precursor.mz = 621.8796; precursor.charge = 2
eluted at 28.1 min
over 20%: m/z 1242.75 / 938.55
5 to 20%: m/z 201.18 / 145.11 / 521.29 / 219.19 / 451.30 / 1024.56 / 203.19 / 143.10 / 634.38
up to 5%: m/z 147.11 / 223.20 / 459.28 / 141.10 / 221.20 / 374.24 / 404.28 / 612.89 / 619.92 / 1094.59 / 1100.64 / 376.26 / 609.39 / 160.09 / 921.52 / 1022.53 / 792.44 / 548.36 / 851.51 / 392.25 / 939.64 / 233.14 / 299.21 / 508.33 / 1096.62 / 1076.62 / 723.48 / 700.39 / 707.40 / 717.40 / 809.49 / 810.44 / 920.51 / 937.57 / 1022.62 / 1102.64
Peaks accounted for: parent = 1242.75 | b(2) = 521.29 | b(3) = 634.38 | y(5) = 609.39 | y(7) = 809.49
Interpretation: [iTRAQ8plex]-ESLLHLAR - 0.85 or something else - 0.15
Mods: an iTRAQ 8-plex tag on the N-terminus; Explained intensity: 40%; Bond coverage: 3 of 7; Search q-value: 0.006; Source protein: EF-hand calcium-binding domain-containing protein 4B (CRACR2A, Q9BSW2); Protein's organism: Homo sapiens; Neutral mass: 1241.745 Da; Residues the ladder does not order: L4-R8

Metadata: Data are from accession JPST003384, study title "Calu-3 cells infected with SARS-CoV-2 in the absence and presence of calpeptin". The sample comes from Homo sapiens. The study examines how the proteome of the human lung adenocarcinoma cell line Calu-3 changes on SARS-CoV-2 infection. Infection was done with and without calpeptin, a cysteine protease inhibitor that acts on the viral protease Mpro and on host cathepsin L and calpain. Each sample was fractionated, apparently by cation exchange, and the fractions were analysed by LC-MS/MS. Sample details: strain: Calu-3; material: cells. Protein cleavage by trypsin. Instrument of acquisition: TripleTOF 5600.